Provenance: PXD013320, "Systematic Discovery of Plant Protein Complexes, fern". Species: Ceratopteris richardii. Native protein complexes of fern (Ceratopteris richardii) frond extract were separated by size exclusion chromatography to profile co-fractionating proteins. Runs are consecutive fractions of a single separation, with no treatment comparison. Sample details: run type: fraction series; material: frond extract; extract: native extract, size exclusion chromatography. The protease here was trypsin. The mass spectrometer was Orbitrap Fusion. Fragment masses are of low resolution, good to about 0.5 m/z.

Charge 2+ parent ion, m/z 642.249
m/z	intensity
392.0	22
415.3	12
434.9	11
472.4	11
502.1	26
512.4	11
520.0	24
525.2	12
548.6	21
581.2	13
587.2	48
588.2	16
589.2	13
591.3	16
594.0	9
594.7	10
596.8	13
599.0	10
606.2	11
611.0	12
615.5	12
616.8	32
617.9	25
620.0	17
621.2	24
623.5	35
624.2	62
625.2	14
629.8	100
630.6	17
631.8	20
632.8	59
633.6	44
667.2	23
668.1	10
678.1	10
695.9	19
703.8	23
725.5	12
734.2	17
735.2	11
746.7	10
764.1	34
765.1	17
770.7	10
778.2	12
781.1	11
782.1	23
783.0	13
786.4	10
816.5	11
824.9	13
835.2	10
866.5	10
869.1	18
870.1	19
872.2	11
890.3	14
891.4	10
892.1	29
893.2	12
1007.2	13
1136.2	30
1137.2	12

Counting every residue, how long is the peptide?
The peptide is 11 residues long.

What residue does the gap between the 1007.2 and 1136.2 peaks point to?
With a residue mass of 129.0, glutamate (E) matches the gap of 129.0.

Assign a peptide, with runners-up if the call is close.
GLDESDFQDEE
Estimated probability: 0.99

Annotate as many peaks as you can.
y3 (392.0), y4 (520.0), y5 (667.2), y6 (782.1), y7 (869.1), b5 (502.1), b7 (764.1), b8 (892.1), b9 (1007.2), b10 (1136.2), b6-H2O (599.0), precursor-H2O 2+ (632.8), y5 M+1 (668.1), b7 M+1 (765.1), y6 M+1 (783.0), b8 M+1 (893.2), b10 M+1 (1137.2)

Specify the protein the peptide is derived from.
Water stress and hypersensitive response domain-containing protein (KP509_26G027600, A0A8T2RJ72), residues 304 to 314.

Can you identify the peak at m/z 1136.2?
The identity of the m/z 1136.2 peak is b10: the first 10 residues (GLDESDFQDE), charge 1+.

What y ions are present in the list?
y3, y4, y5, y6 and y7.